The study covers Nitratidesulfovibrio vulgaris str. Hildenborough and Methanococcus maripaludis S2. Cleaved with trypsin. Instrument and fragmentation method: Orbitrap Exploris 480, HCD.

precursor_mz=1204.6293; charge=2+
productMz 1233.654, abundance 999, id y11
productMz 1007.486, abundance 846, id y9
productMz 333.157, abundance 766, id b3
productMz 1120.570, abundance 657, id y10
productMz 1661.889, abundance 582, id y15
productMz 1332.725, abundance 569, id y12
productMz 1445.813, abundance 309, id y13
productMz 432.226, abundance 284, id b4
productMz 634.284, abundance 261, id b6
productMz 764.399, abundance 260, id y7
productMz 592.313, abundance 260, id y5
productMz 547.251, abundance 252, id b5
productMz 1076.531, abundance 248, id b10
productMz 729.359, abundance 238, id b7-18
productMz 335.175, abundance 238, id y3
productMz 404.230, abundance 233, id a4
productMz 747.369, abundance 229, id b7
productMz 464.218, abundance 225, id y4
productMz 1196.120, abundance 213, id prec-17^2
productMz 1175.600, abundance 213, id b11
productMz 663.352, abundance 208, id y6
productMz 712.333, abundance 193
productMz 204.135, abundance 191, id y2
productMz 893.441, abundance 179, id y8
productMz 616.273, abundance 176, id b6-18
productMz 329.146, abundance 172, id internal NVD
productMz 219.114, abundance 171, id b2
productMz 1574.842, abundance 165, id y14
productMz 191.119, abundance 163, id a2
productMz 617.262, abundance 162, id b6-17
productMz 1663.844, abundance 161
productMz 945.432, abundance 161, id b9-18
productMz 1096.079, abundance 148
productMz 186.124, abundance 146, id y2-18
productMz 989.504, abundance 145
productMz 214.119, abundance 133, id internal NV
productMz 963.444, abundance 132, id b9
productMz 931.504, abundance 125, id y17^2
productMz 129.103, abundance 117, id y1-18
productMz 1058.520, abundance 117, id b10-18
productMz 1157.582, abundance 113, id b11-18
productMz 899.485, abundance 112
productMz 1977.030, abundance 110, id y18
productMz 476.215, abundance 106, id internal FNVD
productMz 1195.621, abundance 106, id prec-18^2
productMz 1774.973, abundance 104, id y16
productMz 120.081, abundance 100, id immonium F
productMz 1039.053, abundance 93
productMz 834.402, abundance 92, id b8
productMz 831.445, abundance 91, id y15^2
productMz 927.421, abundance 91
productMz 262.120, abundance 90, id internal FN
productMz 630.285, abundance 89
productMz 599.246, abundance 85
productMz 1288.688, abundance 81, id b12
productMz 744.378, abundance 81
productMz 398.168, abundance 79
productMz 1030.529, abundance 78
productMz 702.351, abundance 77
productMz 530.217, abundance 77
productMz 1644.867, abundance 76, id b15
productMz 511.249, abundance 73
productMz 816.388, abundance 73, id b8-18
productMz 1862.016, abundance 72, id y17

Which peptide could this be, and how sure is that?
AFNVDSISELVLINETAKEMGK, probability 99%

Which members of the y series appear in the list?
y2, y3, y4, y5, y6, y7, y8, y9, y10, y11, y12, y13, y14, y15, y16, y17 and y18.

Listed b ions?
b2, b3, b4, b5, b6, b7, b8, b9, b10, b11, b12 and b15.

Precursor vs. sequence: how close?
The mass error is +5.6 ppm, as the calculated m/z is 1204.6225.

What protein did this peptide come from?
Diaminopimelate decarboxylase (lysA, Q6LXZ3, Methanococcus maripaludis), residues 132 to 153.